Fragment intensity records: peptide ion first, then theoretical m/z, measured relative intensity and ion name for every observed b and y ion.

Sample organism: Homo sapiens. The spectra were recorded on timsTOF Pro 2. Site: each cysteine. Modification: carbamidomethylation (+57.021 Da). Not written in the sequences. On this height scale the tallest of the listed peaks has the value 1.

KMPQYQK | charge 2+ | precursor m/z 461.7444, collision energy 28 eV
260.143,0.528 (b2)|275.171,1.000 (y2)|438.235,0.453 (y3)|485.254,0.490 (b4)|663.346,0.858 (y5)|
794.387,0.481 (y6)

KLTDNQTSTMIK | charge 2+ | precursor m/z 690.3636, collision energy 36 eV
260.197,0.147 (y2)|391.237,0.559 (y3)|579.317,0.662 (y5)|680.365,0.647 (y6)|700.362,0.779 (b6)|
808.423,0.632 (y7)|922.466,0.662 (y8)|1037.493,0.632 (y9)|1120.530,0.721 (b10)|1138.541,1.000 (y10)|
1233.614,0.191 (b11)|1251.625,0.603 (y11)

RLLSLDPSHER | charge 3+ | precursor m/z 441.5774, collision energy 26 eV
304.162,0.289 (y2)|313.156,0.227 (y5^2)|383.277,0.164 (b3)|441.220,0.254 (y3)|470.309,0.223 (b4)|
528.253,0.387 (y4)|583.393,0.344 (b5)|625.305,1.000 (y5)|698.420,0.406 (b6)|740.332,0.180 (y6)

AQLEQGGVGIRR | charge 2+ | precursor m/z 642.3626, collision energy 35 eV
313.187,0.729 (b3)|331.220,0.284 (y2)|442.230,1.000 (b4)|501.326,0.135 (y4)|570.288,0.149 (b5)|
657.415,0.838 (y6)|714.437,0.743 (y7)|953.505,0.351 (b10)|971.538,0.311 (y9)|1084.622,0.284 (y10)|
1109.606,0.149 (b11)

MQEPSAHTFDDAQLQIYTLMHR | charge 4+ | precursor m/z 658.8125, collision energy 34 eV
260.106,0.552 (b2)|312.178,1.000 (y2)|329.179,0.125 (y5^2)|389.149,0.271 (b3)|410.710,0.667 (y6^2)|
443.218,0.104 (y3)|467.252,0.219 (y7^2)|531.282,0.333 (y8^2)|556.302,0.271 (y4)|630.253,0.104 (b11^2)|
651.853,0.615 (y10^2)|657.350,0.635 (y5)|802.398,0.490 (y13^2)|820.413,0.500 (y6)|882.377,0.229 (b8)|
933.497,0.333 (y7)|1029.446,0.500 (b9)|1061.556,0.396 (y8)|1074.021,0.125 (y18^2)|1330.537,0.104 (b12)

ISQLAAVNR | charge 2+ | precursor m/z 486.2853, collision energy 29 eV
289.162,0.132 (y2)|329.182,0.295 (b3)|388.230,0.121 (y3)|459.267,0.258 (y4)|530.305,1.000 (y5)|
643.389,0.769 (y6)|771.447,0.211 (y7)|858.479,0.253 (y8)

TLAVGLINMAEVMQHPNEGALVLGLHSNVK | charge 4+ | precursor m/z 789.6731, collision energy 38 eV
215.139,0.344 (b2)|286.176,1.000 (b3)|292.661,0.556 (y5^2)|360.224,0.798 (y3)|434.256,0.394 (y8^2)|
442.266,0.323 (b5)|447.256,0.455 (y4)|483.790,0.131 (y9^2)|584.315,0.212 (y5)|697.399,0.212 (y6)|
754.421,0.475 (y7)|774.431,0.545 (y15^2)|853.442,0.495 (b16^2)|867.505,0.252 (y8)|906.989,0.434 (y17^2)|
966.573,0.101 (y9)|972.510,0.778 (y18^2)|984.555,0.475 (b10)|1022.044,0.111 (y19^2)|1039.014,0.515 (b20^2)|
1086.565,0.273 (y20^2)|1095.556,0.323 (b21^2)|1113.597,0.263 (b11)|1122.084,0.283 (y21^2)|1145.090,0.727 (b22^2)|
1187.604,0.101 (y22^2)|1244.625,0.748 (y23^2)|1301.167,0.596 (y24^2)|1336.758,0.263 (y13)|1398.730,0.101 (b27^2)|
1450.801,0.252 (y14)|1547.854,0.131 (y15)|1684.913,0.485 (y16)

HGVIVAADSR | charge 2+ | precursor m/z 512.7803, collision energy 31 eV
195.088,0.199 (b2)|262.151,1.000 (y2)|294.156,0.792 (b3)|377.178,0.042 (y3)|407.240,0.627 (b4)|
448.215,0.119 (y4)|506.309,0.108 (b5)|519.252,0.536 (y5)|577.346,0.313 (b6)|618.321,0.824 (y6)|
648.383,0.081 (b7)|731.405,0.852 (y7)|763.410,0.136 (b8)|830.473,0.456 (y8)|887.495,0.966 (y9)

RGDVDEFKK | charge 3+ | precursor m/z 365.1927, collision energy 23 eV
214.130,0.173 (b2)|275.208,0.693 (y2)|329.157,1.000 (b3)|428.225,0.320 (b4)|551.319,0.600 (y4)

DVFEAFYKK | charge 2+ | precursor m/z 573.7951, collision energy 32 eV
275.208,0.556 (y2)|362.171,0.267 (b3)|438.271,0.711 (y3)|491.214,0.467 (b4)|585.340,1.000 (y4)|
656.377,0.511 (y5)|785.419,0.622 (y6)|932.488,0.222 (y7)

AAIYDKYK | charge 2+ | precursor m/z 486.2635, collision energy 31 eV
310.176,0.800 (y2)|438.271,0.275 (y3)|553.298,0.675 (y4)|716.361,0.275 (y5)|829.445,1.000 (y6)

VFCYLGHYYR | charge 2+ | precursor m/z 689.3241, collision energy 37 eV
338.182,0.178 (y2)|407.175,0.186 (b3)|501.246,0.264 (y3)|570.238,0.041 (b4)|638.305,0.417 (y4)|
695.326,1.000 (y5)|740.344,0.256 (b6)|808.410,0.442 (y6)|877.403,0.186 (b7)|971.473,0.657 (y7)|
1040.466,0.244 (b8)|1131.504,0.289 (y8)|1278.572,0.182 (y9)

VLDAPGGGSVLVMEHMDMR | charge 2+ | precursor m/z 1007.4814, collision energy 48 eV
306.159,0.500 (y2)|328.187,1.000 (b3)|399.224,0.709 (b4)|496.277,0.500 (b5)|552.227,0.455 (y4)|
553.298,0.091 (b6)|667.341,0.573 (b8)|689.286,0.209 (y5)|754.373,0.736 (b9)|818.328,0.200 (y6)|
853.441,0.191 (b10)|949.369,0.436 (y7)|966.525,0.282 (b11)|1048.437,0.109 (y8)|1161.521,0.391 (y9)|
1196.634,0.091 (b13)|1260.590,0.491 (y10)|1347.622,0.191 (y11)|1404.643,0.255 (y12)|1461.665,0.364 (y13)|
1518.686,0.100 (y14)|1615.739,0.182 (y15)

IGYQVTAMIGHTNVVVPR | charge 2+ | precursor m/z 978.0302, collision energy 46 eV
272.172,0.520 (y2)|371.240,0.326 (y3)|462.235,0.202 (b4)|470.309,0.194 (y4)|561.303,0.194 (b5)|
569.377,0.078 (y5)|662.351,0.287 (b6)|683.420,0.078 (y6)|733.388,0.085 (b7)|784.468,0.271 (y7)|
864.428,0.264 (b8)|921.526,0.171 (y8)|978.548,1.000 (y9)|1091.632,0.403 (y10)|1171.593,0.240 (b11)|
1222.672,0.209 (y11)|1293.710,0.279 (y12)|1394.757,0.357 (y13)